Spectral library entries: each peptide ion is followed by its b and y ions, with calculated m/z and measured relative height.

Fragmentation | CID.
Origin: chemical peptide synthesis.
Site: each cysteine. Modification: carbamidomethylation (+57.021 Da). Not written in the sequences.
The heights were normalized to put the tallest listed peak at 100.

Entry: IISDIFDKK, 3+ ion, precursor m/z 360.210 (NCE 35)
{138.108, 3} <y2++>|{147.113, 1} <y1>|{227.175, 12} <b2>|{269.155, 3} <y4++>|{275.208, 11} <y2>|{325.697, 19} <y5++>|{390.235, 3} <y3>|{426.727, 100} <y7++>|
{429.234, 6} <b4>|{483.269, 63} <y8++>|{537.303, 4} <y4>|{542.318, 2} <b5>|{650.387, 2} <y5>|{804.414, 1} <b7>

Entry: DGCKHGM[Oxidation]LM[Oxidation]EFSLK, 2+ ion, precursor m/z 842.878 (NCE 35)
{260.197, 1} <y2>|{333.086, 11} <b3>|{347.229, 4} <y3>|{461.181, 3} <b4>|{494.297, 9} <y4>|{596.233, 1} <b10++>|{598.240, 3} <b5>|{612.791, 10} <y10++>|
{623.340, 5} <y5>|{655.262, 4} <b6>|{669.767, 2} <b11++>|{676.839, 8} <y11++>|{713.283, 8} <b12++>|{756.854, 7} <y12++>|{770.375, 31} <y6>|{785.365, 100} <y13++>|
{802.297, 53} <b7>|{883.459, 4} <y7>|{915.381, 2} <b8>|{1030.495, 2} <y8>|{1062.417, 3} <b9>|{1087.516, 19} <y9>|{1191.459, 5} <b10>|{1224.575, 24} <y10>|
{1338.528, 3} <b11>|{1425.560, 1} <b12>|{1538.644, 1} <b13>

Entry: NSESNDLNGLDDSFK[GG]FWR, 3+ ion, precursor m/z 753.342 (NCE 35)
{331.125, 13} <b3>|{361.198, 17} <y2>|{375.706, 5} <y4++>|{418.157, 4} <b4>|{449.240, 6} <y5++>|{492.756, 14} <y6++>|{508.267, 38} <y3>|{532.200, 2} <b5>|
{550.270, 13} <y7++>|{607.783, 22} <y8++>|{647.227, 6} <b6>|{664.325, 10} <y9++>|{692.836, 24} <y10++>|{760.311, 1} <b7>|{806.399, 22} <y12++>|{863.913, 38} <y13++>|
{874.354, 3} <b8>|{875.879, 5} <b15++>|{897.473, 9} <y5>|{920.934, 44} <y14++>|{931.375, 3} <b9>|{949.414, 2} <b16++>|{964.450, 100} <y15++>|{984.505, 9} <y6>|
{1028.972, 48} <y16++>|{1042.453, 3} <b17++>|{1044.459, 2} <b10>|{1072.488, 11} <y17++>|{1099.532, 9} <y7>|{1159.486, 2} <b11>|{1214.559, 14} <y8>|{1274.513, 1} <b12>|
{1327.643, 2} <y9>|{1384.664, 3} <y10>|{1498.707, 1} <y11>

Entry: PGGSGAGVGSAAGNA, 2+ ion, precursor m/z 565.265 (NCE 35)
{204.098, 3} <y2>|{212.103, 1} <b3>|{261.119, 7} <y3>|{299.135, 5} <b4>|{332.156, 11} <y4>|{356.156, 2} <b5>|{403.194, 7} <y5>|{427.194, 13} <b6>|
{484.215, 6} <b7>|{490.226, 10} <y6>|{547.247, 100} <y7>|{583.283, 100} <b8>|{640.305, 10} <b9>|{646.315, 4} <y8>|{703.337, 11} <y9>|{727.337, 11} <b10>|
{774.374, 3} <y10>|{798.374, 25} <b11>|{831.396, 7} <y11>|{869.411, 35} <b12>|{918.428, 2} <y12>|{926.433, 11} <b13>

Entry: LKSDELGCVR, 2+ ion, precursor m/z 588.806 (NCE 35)
{242.186, 13} <b2>|{274.187, 1} <y2>|{329.218, 2} <b3>|{434.218, 3} <y3>|{444.245, 7} <b4>|{491.239, 21} <y4>|{532.264, 31} <y9++>|{573.288, 6} <b5>|
{604.324, 16} <y5>|{686.372, 8} <b6>|{733.366, 17} <y6>|{743.393, 2} <b7>|{848.393, 15} <y7>|{903.424, 2} <b8>|{935.425, 100} <y8>|{1002.492, 3} <b9>

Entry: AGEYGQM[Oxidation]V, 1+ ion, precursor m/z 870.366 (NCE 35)
{265.122, 5} <y2>|{393.180, 15} <y3>|{421.172, 3} <b4>|{450.202, 19} <y4>|{478.193, 7} <b5>|{606.252, 50} <b6>|{613.265, 86} <y5>|{742.308, 16} <y6>|
{753.287, 100} <b7>|{799.329, 7} <y7>

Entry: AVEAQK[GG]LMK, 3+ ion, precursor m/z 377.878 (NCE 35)
{147.113, 4} <y1>|{171.113, 18} <b2>|{278.153, 7} <y2>|{300.155, 2} <b3>|{317.191, 2} <y4++>|{371.193, 2} <b4>|{391.237, 5} <y3>|{416.739, 11} <y6++>|
{427.740, 2} <b7++>|{481.260, 100} <y7++>|{499.251, 1} <b5>|{530.795, 10} <y8++>|{633.375, 2} <y4>

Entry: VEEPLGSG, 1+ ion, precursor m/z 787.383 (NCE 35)
{333.177, 1} <y4>|{358.161, 1} <b3>|{430.230, 100} <y5>|{455.214, 1} <b4>|{559.272, 16} <y6>|{568.298, 21} <b5>|{625.319, 36} <b6>|{712.351, 60} <b7>

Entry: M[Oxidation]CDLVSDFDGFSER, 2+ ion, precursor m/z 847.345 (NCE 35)
{304.162, 2} <y2>|{308.073, 7} <b2>|{391.194, 13} <y3>|{423.100, 13} <b3>|{429.193, 3} <y7++>|{530.223, 3} <y9++>|{536.184, 24} <b4>|{538.262, 4} <y4>|
{595.283, 19} <y5>|{635.253, 35} <b5>|{636.299, 8} <y11++>|{693.812, 2} <y12++>|{710.310, 16} <y6>|{722.285, 9} <b6>|{773.828, 8} <y13++>|{837.312, 20} <b7>|
{857.379, 11} <y7>|{972.406, 21} <y8>|{984.380, 4} <b8>|{1059.438, 100} <y9>|{1099.407, 10} <b9>|{1156.429, 3} <b10>|{1158.506, 35} <y10>|{1271.590, 8} <y11>|
{1303.497, 7} <b11>|{1386.617, 6} <y12>|{1390.529, 2} <b12>|{1519.572, 2} <b13>|{1546.648, 2} <y13>

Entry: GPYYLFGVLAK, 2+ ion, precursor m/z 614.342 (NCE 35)
{218.150, 7} <y2>|{318.145, 19} <b3>|{331.234, 26} <y3>|{430.302, 17} <y4>|{455.773, 3} <y8++>|{481.208, 22} <b4>|{487.324, 55} <y5>|{537.305, 27} <y9++>|
{585.832, 9} <y10++>|{594.292, 56} <b5>|{634.392, 100} <y6>|{741.361, 35} <b6>|{747.476, 77} <y7>|{798.382, 10} <b7>|{897.451, 20} <b8>|{910.540, 59} <y8>|
{1010.535, 17} <b9>|{1073.603, 20} <y9>|{1081.572, 13} <b10>

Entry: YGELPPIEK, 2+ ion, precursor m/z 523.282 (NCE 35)
{221.092, 10} <b2>|{276.155, 2} <y2>|{292.176, 4} <y5++>|{350.135, 27} <b3>|{413.239, 2} <y7++>|{463.219, 48} <b4>|{486.292, 3} <y4>|{560.271, 1} <b5>|
{583.345, 100} <y5>|{657.324, 1} <b6>|{696.429, 23} <y6>|{770.408, 3} <b7>|{825.472, 11} <y7>|{882.493, 7} <y8>|{899.451, 4} <b8>